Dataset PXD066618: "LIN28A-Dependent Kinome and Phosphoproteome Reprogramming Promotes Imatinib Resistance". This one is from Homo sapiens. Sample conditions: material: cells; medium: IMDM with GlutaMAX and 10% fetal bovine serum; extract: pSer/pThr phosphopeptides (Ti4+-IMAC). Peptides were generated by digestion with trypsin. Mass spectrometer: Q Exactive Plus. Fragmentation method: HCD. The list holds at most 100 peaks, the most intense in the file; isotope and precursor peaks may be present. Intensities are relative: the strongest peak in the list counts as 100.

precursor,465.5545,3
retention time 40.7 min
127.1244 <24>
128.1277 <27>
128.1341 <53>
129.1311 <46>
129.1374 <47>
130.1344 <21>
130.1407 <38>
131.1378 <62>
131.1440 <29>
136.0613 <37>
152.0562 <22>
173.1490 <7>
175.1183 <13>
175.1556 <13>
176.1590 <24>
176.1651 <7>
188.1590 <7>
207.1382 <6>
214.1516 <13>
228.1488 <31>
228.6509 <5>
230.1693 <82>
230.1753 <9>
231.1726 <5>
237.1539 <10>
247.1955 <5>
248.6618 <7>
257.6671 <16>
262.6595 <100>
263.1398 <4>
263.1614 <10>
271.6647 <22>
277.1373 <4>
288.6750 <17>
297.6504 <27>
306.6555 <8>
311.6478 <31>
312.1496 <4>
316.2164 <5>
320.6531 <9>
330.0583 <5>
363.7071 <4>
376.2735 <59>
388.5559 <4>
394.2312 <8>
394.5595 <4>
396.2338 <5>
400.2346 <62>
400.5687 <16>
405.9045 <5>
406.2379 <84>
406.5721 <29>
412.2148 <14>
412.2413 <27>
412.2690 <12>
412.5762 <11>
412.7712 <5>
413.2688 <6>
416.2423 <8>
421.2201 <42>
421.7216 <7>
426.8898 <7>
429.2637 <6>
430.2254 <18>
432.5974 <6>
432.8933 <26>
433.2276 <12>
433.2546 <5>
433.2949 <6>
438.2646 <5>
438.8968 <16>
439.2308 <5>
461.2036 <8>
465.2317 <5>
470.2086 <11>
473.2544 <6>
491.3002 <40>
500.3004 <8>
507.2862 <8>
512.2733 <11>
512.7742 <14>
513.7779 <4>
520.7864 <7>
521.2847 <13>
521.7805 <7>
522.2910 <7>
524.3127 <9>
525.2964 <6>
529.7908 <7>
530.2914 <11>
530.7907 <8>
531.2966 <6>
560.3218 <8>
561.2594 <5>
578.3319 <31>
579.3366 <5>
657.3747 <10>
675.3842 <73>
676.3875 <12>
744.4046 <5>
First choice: (tmt)-S(ph)RS(ph)PSDK(tmt) 0.99
Modified residues: a TMT 6/10/11-plex tag on the N-terminus, phosphorylation on S1, phosphorylation on S3 and a TMT 6/10/11-plex tag on K7
Calculated mass: 1393.6410 Da
Mass error: +0.5 ppm
Intensity explained: 45%
Cleavages seen: 5 of 6
Protein match: Probable ATP-dependent RNA helicase DDX46 (DDX46, Q7L014)
Location: 24-30
Observed mass: 1393.642 Da
Labelled peaks: y1 = 376.2735 | y2 = 491.3002 | y3 = 578.3319 | y4 = 675.3842 | b2++ = 277.1373 | y3-H2O = 560.3218 | y4-H2O = 657.3747 | y5-H3PO4 = 744.4046 | b2-H3PO4++ = 228.1488 | b3-H3PO4++ = 311.6478 | b6-H3PO4++ = 461.2036 | p-H3PO4+++ = 432.8933 | cleaved tag = 230.1693 | reporter ion = 127.1244 | reporter ion = 128.1277 | reporter ion = 128.1341 | reporter ion = 129.1311 | reporter ion = 129.1374 | reporter ion = 130.1344 | reporter ion = 130.1407 | reporter ion = 131.1378 | reporter ion = 131.1440 | b2-H3PO4++ 13C = 228.6509 | cleaved tag 13C = 231.1726 | b3-H3PO4++ 13C = 312.1496 | p-H3PO4+++ 13C = 433.2276 | y3 13C = 579.3366 | y4 13C = 676.3875